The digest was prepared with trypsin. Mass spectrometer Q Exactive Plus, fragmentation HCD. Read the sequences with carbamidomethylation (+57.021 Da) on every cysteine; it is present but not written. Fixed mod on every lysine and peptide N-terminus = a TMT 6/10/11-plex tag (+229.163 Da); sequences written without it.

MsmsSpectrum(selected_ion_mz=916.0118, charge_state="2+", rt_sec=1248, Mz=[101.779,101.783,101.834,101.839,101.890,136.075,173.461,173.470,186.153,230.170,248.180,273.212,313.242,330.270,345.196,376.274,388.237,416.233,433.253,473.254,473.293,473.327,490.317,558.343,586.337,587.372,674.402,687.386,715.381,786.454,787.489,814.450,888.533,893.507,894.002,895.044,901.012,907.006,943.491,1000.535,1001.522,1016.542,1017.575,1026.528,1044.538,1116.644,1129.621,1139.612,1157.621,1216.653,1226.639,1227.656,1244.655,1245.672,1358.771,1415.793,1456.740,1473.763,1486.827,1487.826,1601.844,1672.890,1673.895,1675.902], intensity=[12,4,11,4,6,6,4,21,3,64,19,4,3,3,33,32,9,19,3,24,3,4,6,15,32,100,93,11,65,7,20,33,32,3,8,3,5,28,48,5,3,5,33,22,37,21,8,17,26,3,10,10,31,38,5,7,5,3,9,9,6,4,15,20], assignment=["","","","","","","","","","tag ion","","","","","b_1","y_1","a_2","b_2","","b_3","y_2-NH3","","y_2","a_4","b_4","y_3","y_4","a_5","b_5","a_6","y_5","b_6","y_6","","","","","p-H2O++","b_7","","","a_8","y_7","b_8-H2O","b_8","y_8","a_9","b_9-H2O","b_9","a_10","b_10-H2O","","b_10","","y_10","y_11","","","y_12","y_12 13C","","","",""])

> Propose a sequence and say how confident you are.
DAGLEVETISPNK (very strong)